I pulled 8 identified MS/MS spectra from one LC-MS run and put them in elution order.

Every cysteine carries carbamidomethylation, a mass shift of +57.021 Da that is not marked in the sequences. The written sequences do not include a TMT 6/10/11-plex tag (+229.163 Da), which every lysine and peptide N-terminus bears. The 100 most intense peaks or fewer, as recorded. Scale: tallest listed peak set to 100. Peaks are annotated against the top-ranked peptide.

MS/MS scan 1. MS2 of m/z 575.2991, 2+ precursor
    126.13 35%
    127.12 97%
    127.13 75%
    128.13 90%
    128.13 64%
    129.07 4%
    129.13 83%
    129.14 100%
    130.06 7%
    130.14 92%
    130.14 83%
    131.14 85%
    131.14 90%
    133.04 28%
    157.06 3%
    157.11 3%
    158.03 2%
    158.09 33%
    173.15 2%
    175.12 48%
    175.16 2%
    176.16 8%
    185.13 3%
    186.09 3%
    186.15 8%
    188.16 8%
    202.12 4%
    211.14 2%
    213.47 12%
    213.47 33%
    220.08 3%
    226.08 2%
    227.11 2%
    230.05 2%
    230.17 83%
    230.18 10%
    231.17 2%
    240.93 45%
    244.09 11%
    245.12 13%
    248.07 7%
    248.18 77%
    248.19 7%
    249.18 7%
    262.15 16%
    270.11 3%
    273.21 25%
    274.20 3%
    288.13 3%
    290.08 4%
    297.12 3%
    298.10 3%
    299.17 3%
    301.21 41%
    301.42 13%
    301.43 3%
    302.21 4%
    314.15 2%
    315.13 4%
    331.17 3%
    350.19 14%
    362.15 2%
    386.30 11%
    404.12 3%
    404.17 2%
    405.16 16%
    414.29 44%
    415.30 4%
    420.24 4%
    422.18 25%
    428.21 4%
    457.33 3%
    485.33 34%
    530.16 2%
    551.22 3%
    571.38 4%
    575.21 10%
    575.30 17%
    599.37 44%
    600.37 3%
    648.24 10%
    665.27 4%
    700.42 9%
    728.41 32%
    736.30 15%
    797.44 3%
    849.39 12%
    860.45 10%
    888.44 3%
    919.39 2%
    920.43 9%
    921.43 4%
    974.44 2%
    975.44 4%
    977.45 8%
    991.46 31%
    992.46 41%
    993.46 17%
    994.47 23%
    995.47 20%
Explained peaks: 175.12 [y1] | 262.15 [y2] | 422.18 [y3] | 551.22 [y4] | 665.27 [y5] | 736.30 [y6] | 849.39 [y7] | 301.21 [b1] | 414.29 [b2] | 485.33 [b3] | 599.37 [b4] | 728.41 [b5] | 888.44 [b6] | 157.11 [y1-18] | 158.09 [y1-17] | 245.12 [y2-17] | 404.17 [y3-18] | 405.16 [y3-17] | 648.24 [y5-17] | 273.21 [a1] | 386.30 [a2] | 457.33 [a3] | 571.38 [a4] | 700.42 [a5] | 860.45 [a6] | 575.30 [p(2+)] | 185.13 [internal LA] | 186.09 [internal AN] | 220.08 [internal CS-28] | 226.08 [internal NE-18] | 244.09 [internal NE] | 248.07 [internal CS] | 290.08 [internal EC] | 297.12 [internal ANE-18] | 299.17 [internal LAN] | 315.13 [internal ANE] | 404.12 [internal NEC] | 428.21 [internal LANE] | 133.04 [imm(C(cam))] | 230.17 [intact tag] | 126.13 [reporter] | 127.12 [reporter] | 127.13 [reporter] | 128.13 [reporter] | 128.13 [reporter] | 129.13 [reporter] | 129.14 [reporter] | 130.14 [reporter] | 130.14 [reporter] | 131.14 [reporter] | 131.14 [reporter] | 231.17 [intact tag isotope] | 302.21 [b1 isotope] | 415.30 [b2 isotope] | 600.37 [b4 isotope]
Sequence: ALANECSR
Confidence: secure
Modified residues: only the fixed ones; From protein: ATPase family AAA domain-containing protein 2 (Atad2, Q8CDM1)

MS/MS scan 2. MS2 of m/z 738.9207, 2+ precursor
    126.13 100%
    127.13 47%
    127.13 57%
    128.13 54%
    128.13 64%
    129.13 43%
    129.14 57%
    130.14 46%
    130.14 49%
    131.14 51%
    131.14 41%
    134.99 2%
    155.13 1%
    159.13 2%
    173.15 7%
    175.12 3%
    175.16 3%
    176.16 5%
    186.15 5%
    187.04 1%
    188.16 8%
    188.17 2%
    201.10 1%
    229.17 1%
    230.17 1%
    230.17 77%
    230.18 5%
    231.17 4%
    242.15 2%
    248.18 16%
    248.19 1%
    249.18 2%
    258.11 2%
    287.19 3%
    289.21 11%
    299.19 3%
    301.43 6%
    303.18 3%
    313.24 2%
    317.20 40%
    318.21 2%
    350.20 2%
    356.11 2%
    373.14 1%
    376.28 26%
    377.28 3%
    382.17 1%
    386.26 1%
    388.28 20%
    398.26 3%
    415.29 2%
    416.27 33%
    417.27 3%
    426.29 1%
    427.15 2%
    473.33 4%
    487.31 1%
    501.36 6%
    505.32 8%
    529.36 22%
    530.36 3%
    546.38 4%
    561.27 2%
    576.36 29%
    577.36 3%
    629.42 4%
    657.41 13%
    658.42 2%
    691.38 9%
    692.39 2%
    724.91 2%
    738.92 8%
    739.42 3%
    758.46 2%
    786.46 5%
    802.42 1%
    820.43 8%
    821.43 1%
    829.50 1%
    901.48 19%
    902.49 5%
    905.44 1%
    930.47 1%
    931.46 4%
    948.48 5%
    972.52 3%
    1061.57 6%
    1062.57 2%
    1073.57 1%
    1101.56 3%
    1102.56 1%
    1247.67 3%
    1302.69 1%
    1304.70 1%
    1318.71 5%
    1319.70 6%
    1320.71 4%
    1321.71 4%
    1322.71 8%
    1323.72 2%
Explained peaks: 376.28 [y1] | 505.32 [y2] | 576.36 [y3] | 691.38 [y4] | 820.43 [y5] | 948.48 [y6] | 1061.57 [y7] | 317.20 [b1] | 416.27 [b2] | 529.36 [b3] | 657.41 [b4] | 786.46 [b5] | 901.48 [b6] | 972.52 [b7] | 1101.56 [b8] | 487.31 [y2-18] | 802.42 [y5-18] | 930.47 [y6-18] | 931.46 [y6-17] | 398.26 [b2-18] | 289.21 [a1] | 388.28 [a2] | 501.36 [a3] | 629.42 [a4] | 758.46 [a5] | 1073.57 [a8] | 738.92 [p(2+)] | 242.15 [internal LQ] | 258.11 [internal QE] | 373.14 [internal QED] | 230.17 [intact tag] | 126.13 [reporter] | 127.13 [reporter] | 127.13 [reporter] | 128.13 [reporter] | 128.13 [reporter] | 129.13 [reporter] | 129.14 [reporter] | 130.14 [reporter] | 130.14 [reporter] | 131.14 [reporter] | 131.14 [reporter] | 231.17 [intact tag isotope] | 318.21 [b1 isotope] | 377.28 [y1 isotope] | 417.27 [b2 isotope] | 530.36 [b3 isotope] | 577.36 [y3 isotope] | 658.42 [b4 isotope] | 692.39 [y4 isotope] | 739.42 [p(2+) isotope] | 821.43 [y5 isotope] | 902.49 [b6 isotope] | 1062.57 [y7 isotope] | 1102.56 [b8 isotope]
Sequence: SVLQEDAEK
Confidence: secure
Modified residues: only the fixed ones; From protein: Rab GTPase-binding effector protein 1 (Rabep1, O35551)

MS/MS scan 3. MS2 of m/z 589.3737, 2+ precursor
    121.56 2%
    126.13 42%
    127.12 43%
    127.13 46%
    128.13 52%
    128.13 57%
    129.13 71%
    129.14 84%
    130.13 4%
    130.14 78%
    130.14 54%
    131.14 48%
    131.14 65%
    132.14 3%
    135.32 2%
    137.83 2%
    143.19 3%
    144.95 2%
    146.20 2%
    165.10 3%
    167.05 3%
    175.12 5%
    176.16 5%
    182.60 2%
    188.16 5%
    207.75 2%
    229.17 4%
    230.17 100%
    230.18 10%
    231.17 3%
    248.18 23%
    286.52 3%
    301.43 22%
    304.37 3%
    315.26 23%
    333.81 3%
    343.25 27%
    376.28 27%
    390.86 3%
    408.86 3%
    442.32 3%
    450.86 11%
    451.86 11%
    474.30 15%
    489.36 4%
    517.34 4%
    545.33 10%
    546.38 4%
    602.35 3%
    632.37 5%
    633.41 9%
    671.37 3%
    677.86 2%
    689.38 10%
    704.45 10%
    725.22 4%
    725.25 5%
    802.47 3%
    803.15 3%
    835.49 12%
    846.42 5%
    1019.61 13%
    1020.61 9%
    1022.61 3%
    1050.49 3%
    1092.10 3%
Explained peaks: 376.28 [y1] | 489.36 [y2] | 546.38 [y3] | 633.41 [y4] | 704.45 [y5] | 835.49 [y6] | 343.25 [b1] | 474.30 [b2] | 545.33 [b3] | 632.37 [b4] | 689.38 [b5] | 802.47 [b6] | 671.37 [b5-18] | 315.26 [a1] | 517.34 [a3] | 230.17 [intact tag] | 126.13 [reporter] | 127.12 [reporter] | 127.13 [reporter] | 128.13 [reporter] | 128.13 [reporter] | 129.13 [reporter] | 129.14 [reporter] | 130.13 [reporter] | 130.14 [reporter] | 130.14 [reporter] | 131.14 [reporter] | 131.14 [reporter] | 132.14 [reporter isotope] | 231.17 [intact tag isotope]
Sequence: IMASGIK
Confidence: secure
Modified residues: only the fixed ones; From protein: PR domain zinc finger protein 2 (Prdm2, A2A7B5)

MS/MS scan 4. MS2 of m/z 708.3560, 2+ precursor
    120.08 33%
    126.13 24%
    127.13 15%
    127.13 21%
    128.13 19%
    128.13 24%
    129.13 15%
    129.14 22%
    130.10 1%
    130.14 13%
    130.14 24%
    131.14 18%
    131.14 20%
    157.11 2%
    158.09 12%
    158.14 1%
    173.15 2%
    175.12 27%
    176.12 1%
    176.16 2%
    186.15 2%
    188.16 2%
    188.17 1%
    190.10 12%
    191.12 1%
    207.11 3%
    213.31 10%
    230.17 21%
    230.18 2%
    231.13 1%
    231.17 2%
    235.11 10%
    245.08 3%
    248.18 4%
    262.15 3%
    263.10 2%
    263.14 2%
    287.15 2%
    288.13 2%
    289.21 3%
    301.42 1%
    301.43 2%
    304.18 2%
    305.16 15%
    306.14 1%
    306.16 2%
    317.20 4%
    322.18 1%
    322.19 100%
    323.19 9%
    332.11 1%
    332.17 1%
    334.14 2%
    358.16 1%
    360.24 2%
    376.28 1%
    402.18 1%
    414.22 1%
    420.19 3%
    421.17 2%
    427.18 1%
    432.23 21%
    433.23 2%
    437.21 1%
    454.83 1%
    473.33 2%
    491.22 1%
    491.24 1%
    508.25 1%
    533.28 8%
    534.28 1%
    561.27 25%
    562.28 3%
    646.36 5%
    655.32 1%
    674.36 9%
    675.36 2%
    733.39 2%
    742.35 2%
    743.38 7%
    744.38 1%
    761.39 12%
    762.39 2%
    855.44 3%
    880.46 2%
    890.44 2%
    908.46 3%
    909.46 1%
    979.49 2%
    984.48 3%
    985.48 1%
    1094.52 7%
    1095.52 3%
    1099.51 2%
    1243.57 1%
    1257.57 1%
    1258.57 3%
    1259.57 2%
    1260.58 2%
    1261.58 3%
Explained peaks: 175.12 [y1] | 322.19 [y2] | 437.21 [y3] | 508.25 [y4] | 655.32 [y5] | 742.35 [y6] | 855.44 [y7] | 984.48 [y8] | 1099.51 [y9] | 317.20 [b1] | 432.23 [b2] | 561.27 [b3] | 674.36 [b4] | 761.39 [b5] | 908.46 [b6] | 979.49 [b7] | 1094.52 [b8] | 157.11 [y1-18] | 158.09 [y1-17] | 304.18 [y2-18] | 305.16 [y2-17] | 420.19 [y3-17] | 491.22 [y4-17] | 414.22 [b2-18] | 743.38 [b5-18] | 890.44 [b6-18] | 289.21 [a1] | 533.28 [a3] | 646.36 [a4] | 733.39 [a5] | 880.46 [a6] | 207.11 [internal SF-28] | 235.11 [internal SF] | 245.08 [internal DE] | 263.10 [internal DF] | 288.13 [internal SFA-18] | 306.14 [internal SFA] | 334.14 [internal FAD] | 358.16 [internal DEI] | 421.17 [internal SFAD] | 120.08 [imm(F)] | 230.17 [intact tag] | 126.13 [reporter] | 127.13 [reporter] | 127.13 [reporter] | 128.13 [reporter] | 128.13 [reporter] | 129.13 [reporter] | 129.14 [reporter] | 130.14 [reporter] | 130.14 [reporter] | 131.14 [reporter] | 131.14 [reporter] | 176.12 [y1 isotope] | 231.17 [intact tag isotope] | 306.16 [y2-17 isotope] | 323.19 [y2 isotope] | 433.23 [b2 isotope] | 534.28 [a3 isotope] | 562.28 [b3 isotope] | 675.36 [b4 isotope] | 744.38 [b5-18 isotope] | 762.39 [b5 isotope] | 909.46 [b6 isotope] | 985.48 [y8 isotope] | 1095.52 [b8 isotope]
Sequence: SDEISFADFR
Confidence: secure
Modified residues: only the fixed ones; From protein: Rab3 GTPase-activating protein catalytic subunit (Rab3gap1, Q80UJ7)

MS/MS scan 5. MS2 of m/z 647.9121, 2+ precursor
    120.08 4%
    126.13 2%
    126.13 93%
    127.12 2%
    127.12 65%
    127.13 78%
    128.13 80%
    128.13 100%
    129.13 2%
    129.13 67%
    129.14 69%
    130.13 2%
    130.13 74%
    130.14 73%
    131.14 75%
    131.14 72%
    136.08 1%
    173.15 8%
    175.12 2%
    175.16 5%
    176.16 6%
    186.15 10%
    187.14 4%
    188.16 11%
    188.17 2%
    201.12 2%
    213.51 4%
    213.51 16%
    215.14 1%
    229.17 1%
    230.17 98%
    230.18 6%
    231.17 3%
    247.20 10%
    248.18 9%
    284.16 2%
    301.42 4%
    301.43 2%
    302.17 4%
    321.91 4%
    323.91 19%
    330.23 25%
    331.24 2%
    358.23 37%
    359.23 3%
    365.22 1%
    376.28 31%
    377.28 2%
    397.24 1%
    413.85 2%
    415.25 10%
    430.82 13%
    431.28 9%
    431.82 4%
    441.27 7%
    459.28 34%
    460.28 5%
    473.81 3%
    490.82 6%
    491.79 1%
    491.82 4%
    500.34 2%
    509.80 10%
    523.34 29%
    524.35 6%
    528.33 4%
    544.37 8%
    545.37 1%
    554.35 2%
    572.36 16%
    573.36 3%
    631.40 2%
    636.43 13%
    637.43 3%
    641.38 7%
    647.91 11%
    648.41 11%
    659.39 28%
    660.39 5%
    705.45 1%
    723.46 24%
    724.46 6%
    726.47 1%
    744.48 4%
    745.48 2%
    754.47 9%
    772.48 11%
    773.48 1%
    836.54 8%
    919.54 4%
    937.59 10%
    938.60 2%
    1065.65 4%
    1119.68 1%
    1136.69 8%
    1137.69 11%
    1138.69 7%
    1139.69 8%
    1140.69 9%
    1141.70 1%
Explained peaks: 376.28 [y1] | 523.34 [y2] | 636.43 [y3] | 723.46 [y4] | 836.54 [y5] | 937.59 [y6] | 358.23 [b1] | 459.28 [b2] | 572.36 [b3] | 659.39 [b4] | 772.48 [b5] | 919.54 [b6] | 705.45 [y4-18] | 441.27 [b2-18] | 554.35 [b3-18] | 641.38 [b4-18] | 754.47 [b5-18] | 330.23 [a1] | 431.28 [a2] | 544.37 [a3] | 631.40 [a4] | 744.48 [a5] | 647.91 [p(2+)] | 187.14 [internal TI-28] | 201.12 [internal IS] | 215.14 [internal TI] | 284.16 [internal TIS-18] | 302.17 [internal TIS] | 120.08 [imm(F)] | 230.17 [intact tag] | 126.13 [reporter] | 126.13 [reporter] | 127.12 [reporter] | 127.12 [reporter] | 127.13 [reporter] | 128.13 [reporter] | 128.13 [reporter] | 129.13 [reporter] | 129.13 [reporter] | 129.14 [reporter] | 130.13 [reporter] | 130.13 [reporter] | 130.14 [reporter] | 131.14 [reporter] | 131.14 [reporter] | 231.17 [intact tag isotope] | 331.24 [a1 isotope] | 359.23 [b1 isotope] | 377.28 [y1 isotope] | 460.28 [b2 isotope] | 524.35 [y2 isotope] | 545.37 [a3 isotope] | 573.36 [b3 isotope] | 637.43 [y3 isotope] | 648.41 [p(2+) isotope] | 660.39 [b4 isotope] | 724.46 [y4 isotope] | 745.48 [a5 isotope] | 773.48 [b5 isotope] | 938.60 [y6 isotope]
Sequence: QTISLFK
Confidence: secure
Modified residues: only the fixed ones; From protein: E3 ubiquitin-protein ligase CBL (Cbl, P22682)

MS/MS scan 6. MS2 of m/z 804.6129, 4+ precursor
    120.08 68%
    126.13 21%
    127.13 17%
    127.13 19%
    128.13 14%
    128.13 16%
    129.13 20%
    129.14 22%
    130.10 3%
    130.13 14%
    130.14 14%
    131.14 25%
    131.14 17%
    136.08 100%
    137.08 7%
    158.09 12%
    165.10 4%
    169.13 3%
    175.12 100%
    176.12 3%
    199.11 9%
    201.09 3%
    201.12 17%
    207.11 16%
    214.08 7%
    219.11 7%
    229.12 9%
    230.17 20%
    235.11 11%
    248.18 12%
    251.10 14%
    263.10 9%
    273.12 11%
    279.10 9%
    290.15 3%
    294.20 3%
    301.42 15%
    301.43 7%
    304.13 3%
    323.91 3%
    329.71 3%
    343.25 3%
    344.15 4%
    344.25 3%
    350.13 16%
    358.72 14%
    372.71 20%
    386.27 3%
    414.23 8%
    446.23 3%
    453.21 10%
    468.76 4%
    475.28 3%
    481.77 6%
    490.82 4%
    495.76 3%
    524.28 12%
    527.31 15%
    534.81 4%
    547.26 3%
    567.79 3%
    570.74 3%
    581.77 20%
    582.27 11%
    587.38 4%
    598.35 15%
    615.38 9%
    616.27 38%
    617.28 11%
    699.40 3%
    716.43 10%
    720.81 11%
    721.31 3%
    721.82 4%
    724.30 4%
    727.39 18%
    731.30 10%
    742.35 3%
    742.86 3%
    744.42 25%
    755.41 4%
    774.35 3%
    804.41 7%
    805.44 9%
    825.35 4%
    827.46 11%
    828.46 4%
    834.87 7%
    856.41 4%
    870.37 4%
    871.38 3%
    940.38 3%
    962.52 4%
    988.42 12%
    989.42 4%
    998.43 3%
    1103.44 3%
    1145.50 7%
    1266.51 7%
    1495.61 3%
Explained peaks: 175.12 [y1] | 290.15 [y2] | 453.21 [y3] | 616.27 [y4] | 731.30 [y5] | 581.77 [y8(2+)] | 720.81 [y10(2+)] | 834.87 [y12(2+)] | 386.27 [b1] | 615.38 [b4] | 744.42 [b5] | 372.71 [b5(2+)] | 446.23 [b6(2+)] | 774.35 [b12(2+)] | 158.09 [y1-17] | 273.12 [y2-17] | 870.37 [y6-17] | 998.43 [y7-17] | 1145.50 [y8-17] | 527.31 [b3-17] | 598.35 [b4-17] | 727.39 [b5-17] | 827.46 [b6-64] | 547.26 [b8-18(2+)] | 587.38 [a4] | 716.43 [a5] | 201.09 [internal AE] | 201.12 [internal DL-28] | 207.11 [internal SF-28] | 229.12 [internal DL] | 235.11 [internal SF] | 251.10 [internal DY-28] | 263.10 [internal FD] | 279.10 [internal DY] | 344.15 [internal DLD] | 350.13 [internal SFD] | 120.08 [imm(F)] | 136.08 [imm(Y)] | 230.17 [intact tag] | 126.13 [reporter] | 127.13 [reporter] | 127.13 [reporter] | 128.13 [reporter] | 128.13 [reporter] | 129.13 [reporter] | 129.14 [reporter] | 130.13 [reporter] | 130.14 [reporter] | 131.14 [reporter] | 131.14 [reporter] | 137.08 [imm(Y) isotope] | 176.12 [y1 isotope] | 582.27 [y8(2+) isotope] | 617.28 [y4 isotope] | 721.31 [y10(2+) isotope] | 721.82 [y10(2+) 2nd isotope] | 828.46 [b6-64 isotope] | 871.38 [y6-17 isotope]
Sequence: RSAAEM(+15.99)YGSSFDLDYDFQRDYYDR
Confidence: secure
Modified residues: oxidation on M6; From protein: Isoform C1 of Heterogeneous nuclear ribonucleoproteins C1/C2 (Hnrnpc, Q9Z204-2)

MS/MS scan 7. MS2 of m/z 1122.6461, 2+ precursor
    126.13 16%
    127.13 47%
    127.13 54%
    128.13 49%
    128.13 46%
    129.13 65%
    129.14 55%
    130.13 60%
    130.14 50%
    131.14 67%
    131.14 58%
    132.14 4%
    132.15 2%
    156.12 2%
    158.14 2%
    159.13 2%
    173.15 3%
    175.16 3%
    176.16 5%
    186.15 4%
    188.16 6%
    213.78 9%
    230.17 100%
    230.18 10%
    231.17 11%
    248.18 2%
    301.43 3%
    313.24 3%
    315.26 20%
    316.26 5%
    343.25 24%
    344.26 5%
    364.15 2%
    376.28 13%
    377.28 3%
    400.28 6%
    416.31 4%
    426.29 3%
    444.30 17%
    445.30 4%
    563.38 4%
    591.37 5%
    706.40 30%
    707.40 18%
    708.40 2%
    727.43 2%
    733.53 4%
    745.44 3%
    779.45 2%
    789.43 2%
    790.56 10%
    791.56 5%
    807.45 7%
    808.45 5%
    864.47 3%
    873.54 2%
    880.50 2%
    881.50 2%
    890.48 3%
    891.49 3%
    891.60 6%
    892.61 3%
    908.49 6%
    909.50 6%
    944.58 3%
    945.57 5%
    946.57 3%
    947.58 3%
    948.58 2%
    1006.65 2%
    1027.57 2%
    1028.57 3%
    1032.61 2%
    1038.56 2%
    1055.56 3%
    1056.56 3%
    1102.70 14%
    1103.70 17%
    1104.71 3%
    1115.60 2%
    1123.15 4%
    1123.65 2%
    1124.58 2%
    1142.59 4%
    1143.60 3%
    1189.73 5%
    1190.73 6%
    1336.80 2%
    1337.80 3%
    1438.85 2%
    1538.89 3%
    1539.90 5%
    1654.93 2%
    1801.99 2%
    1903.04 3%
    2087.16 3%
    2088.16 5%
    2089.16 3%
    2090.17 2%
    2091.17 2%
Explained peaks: 376.28 [y1] | 733.53 [y2] | 790.56 [y3] | 891.60 [y4] | 1102.70 [y6] | 1189.73 [y7] | 1336.80 [y8] | 1538.89 [y10] | 343.25 [b1] | 444.30 [b2] | 591.37 [b3] | 706.40 [b4] | 807.45 [b5] | 908.49 [b6] | 1055.56 [b7] | 1142.59 [b8] | 426.29 [b2-18] | 789.43 [b5-18] | 890.48 [b6-18] | 1124.58 [b8-18] | 315.26 [a1] | 416.31 [a2] | 563.38 [a3] | 779.45 [a5] | 880.50 [a6] | 1027.57 [a7] | 364.15 [internal TFD] | 727.43 [internal PNTGK] | 230.17 [intact tag] | 126.13 [reporter] | 127.13 [reporter] | 127.13 [reporter] | 128.13 [reporter] | 128.13 [reporter] | 129.13 [reporter] | 129.14 [reporter] | 130.13 [reporter] | 130.14 [reporter] | 131.14 [reporter] | 131.14 [reporter] | 132.14 [reporter isotope] | 132.15 [reporter isotope] | 231.17 [intact tag isotope] | 316.26 [a1 isotope] | 344.26 [b1 isotope] | 377.28 [y1 isotope] | 445.30 [b2 isotope] | 707.40 [b4 isotope] | 708.40 [b4 2nd isotope] | 791.56 [y3 isotope] | 808.45 [b5 isotope] | 881.50 [a6 isotope] | 891.49 [b6-18 isotope] | 892.61 [y4 isotope] | 909.50 [b6 isotope] | 1028.57 [a7 isotope] | 1056.56 [b7 isotope] | 1103.70 [y6 isotope] | 1104.71 [y6 2nd isotope] | 1143.60 [b8 isotope] | 1190.73 [y7 isotope] | 1337.80 [y8 isotope] | 1539.90 [y10 isotope]
Sequence: LTFDTTFSPNTGKK
Confidence: secure
Modified residues: only the fixed ones; From protein: Non-selective voltage-gated ion channel VDAC2 (Vdac2, Q60930)

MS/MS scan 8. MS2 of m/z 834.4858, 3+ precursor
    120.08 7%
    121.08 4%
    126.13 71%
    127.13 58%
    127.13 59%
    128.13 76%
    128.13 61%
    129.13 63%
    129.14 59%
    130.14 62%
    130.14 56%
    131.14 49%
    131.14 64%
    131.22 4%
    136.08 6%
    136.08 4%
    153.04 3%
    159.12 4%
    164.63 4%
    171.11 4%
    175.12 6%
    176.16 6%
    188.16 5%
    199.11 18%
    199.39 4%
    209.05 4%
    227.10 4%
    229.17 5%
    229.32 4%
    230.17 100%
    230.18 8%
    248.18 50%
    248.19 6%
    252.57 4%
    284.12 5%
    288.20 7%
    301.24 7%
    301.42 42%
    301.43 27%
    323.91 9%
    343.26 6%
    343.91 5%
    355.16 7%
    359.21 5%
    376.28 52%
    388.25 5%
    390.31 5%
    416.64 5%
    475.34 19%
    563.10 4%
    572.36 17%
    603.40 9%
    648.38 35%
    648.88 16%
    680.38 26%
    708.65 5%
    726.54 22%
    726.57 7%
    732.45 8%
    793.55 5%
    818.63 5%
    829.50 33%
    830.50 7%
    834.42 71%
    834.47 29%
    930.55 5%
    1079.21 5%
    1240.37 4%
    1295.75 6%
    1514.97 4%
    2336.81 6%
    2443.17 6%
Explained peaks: 376.28 [y1] | 475.34 [y2] | 603.40 [y3] | 732.45 [y4] | 829.50 [y5] | 930.55 [y6] | 680.38 [b8(2+)] | 1295.75 [b8-64] | 388.25 [a1] | 355.16 [internal PEQ] | 230.17 [intact tag] | 126.13 [reporter] | 127.13 [reporter] | 127.13 [reporter] | 128.13 [reporter] | 128.13 [reporter] | 129.13 [reporter] | 129.14 [reporter] | 130.14 [reporter] | 130.14 [reporter] | 131.14 [reporter] | 131.14 [reporter] | 830.50 [y5 isotope]
Sequence: WKPVGM(+15.99)ADLVTPEQVK
Confidence: probable
Modified residues: oxidation on M6; From protein: Auxilin (Dnajc6, Q80TZ3)

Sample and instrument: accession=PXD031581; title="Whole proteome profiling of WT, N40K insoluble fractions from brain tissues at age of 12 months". Sampled organism(s): Mus musculus. The proteins were cleaved with trypsin. The fragmentation method was HCD, and the measurements were made on Q Exactive HF.